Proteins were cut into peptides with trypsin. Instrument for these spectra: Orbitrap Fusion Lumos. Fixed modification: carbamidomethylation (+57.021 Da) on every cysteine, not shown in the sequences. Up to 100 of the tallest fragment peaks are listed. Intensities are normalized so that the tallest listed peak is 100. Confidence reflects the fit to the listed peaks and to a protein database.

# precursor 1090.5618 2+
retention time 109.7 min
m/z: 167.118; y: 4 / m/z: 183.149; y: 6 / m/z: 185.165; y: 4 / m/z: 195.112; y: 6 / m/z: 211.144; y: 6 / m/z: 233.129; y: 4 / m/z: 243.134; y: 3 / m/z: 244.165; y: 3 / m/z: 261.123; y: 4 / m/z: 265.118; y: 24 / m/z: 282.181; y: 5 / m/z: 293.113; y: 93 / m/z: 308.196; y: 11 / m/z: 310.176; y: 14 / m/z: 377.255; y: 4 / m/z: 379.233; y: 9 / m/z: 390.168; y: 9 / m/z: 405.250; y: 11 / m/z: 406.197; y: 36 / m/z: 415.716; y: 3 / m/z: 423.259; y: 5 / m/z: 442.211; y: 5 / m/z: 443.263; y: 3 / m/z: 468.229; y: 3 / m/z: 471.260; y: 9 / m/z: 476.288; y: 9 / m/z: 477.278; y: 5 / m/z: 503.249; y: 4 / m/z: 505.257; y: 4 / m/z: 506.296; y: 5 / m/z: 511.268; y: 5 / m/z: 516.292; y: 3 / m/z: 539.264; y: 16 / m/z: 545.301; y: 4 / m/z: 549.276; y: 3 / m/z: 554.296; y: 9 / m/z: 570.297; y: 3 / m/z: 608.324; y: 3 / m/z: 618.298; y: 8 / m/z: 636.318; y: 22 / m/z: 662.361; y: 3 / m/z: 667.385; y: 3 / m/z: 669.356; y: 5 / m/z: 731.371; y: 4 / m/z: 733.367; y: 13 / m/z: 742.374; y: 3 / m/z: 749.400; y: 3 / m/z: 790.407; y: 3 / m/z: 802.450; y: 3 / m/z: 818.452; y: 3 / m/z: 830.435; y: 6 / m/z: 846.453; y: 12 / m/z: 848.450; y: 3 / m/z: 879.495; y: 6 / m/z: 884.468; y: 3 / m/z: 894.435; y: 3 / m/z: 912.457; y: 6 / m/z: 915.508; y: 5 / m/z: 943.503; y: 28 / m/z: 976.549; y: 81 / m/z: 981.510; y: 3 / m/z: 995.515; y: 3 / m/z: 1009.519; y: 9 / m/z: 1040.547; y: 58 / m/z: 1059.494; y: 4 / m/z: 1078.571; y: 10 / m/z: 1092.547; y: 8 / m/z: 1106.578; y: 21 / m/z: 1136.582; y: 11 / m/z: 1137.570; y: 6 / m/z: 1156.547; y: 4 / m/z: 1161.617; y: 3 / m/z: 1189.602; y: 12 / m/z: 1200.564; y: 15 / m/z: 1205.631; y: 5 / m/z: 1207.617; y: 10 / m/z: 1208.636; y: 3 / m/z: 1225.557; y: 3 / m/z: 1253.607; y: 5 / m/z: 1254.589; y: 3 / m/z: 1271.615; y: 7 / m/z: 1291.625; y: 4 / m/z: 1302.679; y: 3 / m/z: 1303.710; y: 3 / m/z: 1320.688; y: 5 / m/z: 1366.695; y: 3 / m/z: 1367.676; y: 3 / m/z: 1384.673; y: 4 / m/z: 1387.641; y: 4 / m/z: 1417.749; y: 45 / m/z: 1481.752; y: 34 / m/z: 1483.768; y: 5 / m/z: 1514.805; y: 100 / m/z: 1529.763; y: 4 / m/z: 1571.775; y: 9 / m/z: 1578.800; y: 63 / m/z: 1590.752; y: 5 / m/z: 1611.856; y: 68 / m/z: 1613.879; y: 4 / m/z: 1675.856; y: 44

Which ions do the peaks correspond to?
{"310.176": "y2", "423.259": "y3", "570.297": "y4", "733.367": "y5", "846.453": "y6", "943.503": "y7", "1040.547": "y8", "1200.564": "y9", "1271.615": "y10", "636.318": "y10++", "1481.752": "y12", "1578.800": "y13", "1675.856": "y14", "293.113": "b2", "406.197": "b3", "505.257": "b4", "405.250": "y3-H2O", "506.296": "y4-CH4SO", "669.356": "y5-CH4SO", "879.495": "y7-CH4SO", "976.549": "y8-CH4SO", "1136.582": "y9-CH4SO", "1207.617": "y10-CH4SO", "1254.589": "y10-NH3", "1367.676": "y11-NH3", "1417.749": "y12-CH4SO", "1514.805": "y13-CH4SO", "1611.856": "y14-CH4SO", "265.118": "a2", "167.118": "int(PP-CO)", "183.149": "int(PL-CO)", "195.112": "int(PP)", "211.144": "int(PL)", "243.134": "int(EL)", "282.181": "int(PLA)", "308.196": "int(PPL)", "379.233": "int(PPLA)", "442.211": "int(PLAC)", "468.229": "int(CPPL)", "471.260": "int(PPLY)", "476.288": "int(PPPLA)", "539.264": "int(PPLAC)", "618.298": "int(PPLYM(+15.99))"}

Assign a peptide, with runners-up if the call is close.
#1 YELVPPPLACPPLYM(+15.99)LYK [99%]

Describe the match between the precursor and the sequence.
Theory gives m/z 1090.5622; the error is then -0.3 ppm.